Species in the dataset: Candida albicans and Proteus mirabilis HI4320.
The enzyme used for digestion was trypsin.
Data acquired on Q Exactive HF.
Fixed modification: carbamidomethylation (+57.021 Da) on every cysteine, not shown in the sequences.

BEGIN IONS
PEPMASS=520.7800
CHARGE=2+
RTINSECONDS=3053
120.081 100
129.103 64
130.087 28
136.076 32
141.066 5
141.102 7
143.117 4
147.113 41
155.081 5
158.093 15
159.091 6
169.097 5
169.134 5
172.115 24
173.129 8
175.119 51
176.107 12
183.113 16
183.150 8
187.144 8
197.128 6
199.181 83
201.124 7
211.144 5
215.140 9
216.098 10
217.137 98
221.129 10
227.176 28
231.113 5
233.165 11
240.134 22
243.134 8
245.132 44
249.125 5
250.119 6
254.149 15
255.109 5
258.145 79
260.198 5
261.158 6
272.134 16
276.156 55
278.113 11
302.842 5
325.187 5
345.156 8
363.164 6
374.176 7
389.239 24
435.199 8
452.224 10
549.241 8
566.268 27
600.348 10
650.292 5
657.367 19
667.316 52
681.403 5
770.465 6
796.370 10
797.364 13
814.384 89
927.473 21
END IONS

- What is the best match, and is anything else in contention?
  ILFTNYNR
Assignment confidence: confident

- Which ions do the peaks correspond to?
  immonium F (120.081), immonium Y (136.076), y1-NH3 (158.093), y1 (175.119), a2 (199.181), internal TN (216.098), internal FT-CO (221.129), b2 (227.176), internal FT-H2O (231.113), internal LF-CO (233.165), internal FT (249.125), internal NY-CO (250.119), internal LF (261.158), y2-NH3 (272.134), internal NY (278.113), internal FTN-H2O (345.156), internal FTN (363.164), y3-NH3 (435.199), y3 (452.224), y4-NH3 (549.241), y4 (566.268), y5-NH3 (650.292), y5 (667.316), y6-H2O (796.370), y6-NH3 (797.364), y6 (814.384), y7 (927.473)

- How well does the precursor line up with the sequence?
  From the calculated m/z, 520.7798, an error of +0.4 ppm follows.

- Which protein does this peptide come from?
  AMP nucleosidase (amn, B4ETV0, Proteus mirabilis), residues 200 to 207.

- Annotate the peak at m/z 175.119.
  The peak at m/z 175.119 comes from y1, that is, the last residue (R), charge 1+.